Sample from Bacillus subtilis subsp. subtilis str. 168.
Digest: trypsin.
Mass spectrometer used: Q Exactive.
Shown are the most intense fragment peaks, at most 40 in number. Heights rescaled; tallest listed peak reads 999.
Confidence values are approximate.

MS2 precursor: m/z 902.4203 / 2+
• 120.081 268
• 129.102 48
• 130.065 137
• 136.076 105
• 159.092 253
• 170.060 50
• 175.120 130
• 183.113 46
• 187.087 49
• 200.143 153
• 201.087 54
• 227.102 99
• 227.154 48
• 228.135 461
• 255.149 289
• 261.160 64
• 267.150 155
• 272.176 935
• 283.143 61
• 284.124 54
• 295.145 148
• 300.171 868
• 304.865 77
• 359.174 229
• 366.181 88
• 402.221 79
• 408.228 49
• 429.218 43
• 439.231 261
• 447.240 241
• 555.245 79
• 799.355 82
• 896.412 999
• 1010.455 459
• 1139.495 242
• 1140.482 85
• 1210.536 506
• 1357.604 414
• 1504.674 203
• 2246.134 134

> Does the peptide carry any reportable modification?
None.

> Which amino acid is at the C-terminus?
Residue: arginine (R).

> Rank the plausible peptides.
WLFFAENPSSADTYR (confidence 99%)

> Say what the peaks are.
896.412 is y8, 272.176 is a2, 300.171 is b2, 1210.536 is y11, 1010.455 is y9, 1357.604 is y12, 120.081 is immonium F, 439.231 is y3, 159.092 is immonium W, 1139.495 is y10, 447.240 is b3, 1504.674 is y13, 267.150 is internal FF-CO, 295.145 is internal FF, 175.120 is y1, 136.076 is immonium Y, 366.181 is internal FFA, 799.355 is y7, 261.160 is internal LF, 201.087 is internal AE, 408.228 is internal LFF

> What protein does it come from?
Putative ribosomal N-acetyltransferase YdaF (ydaF, P96579), residues 37 to 51.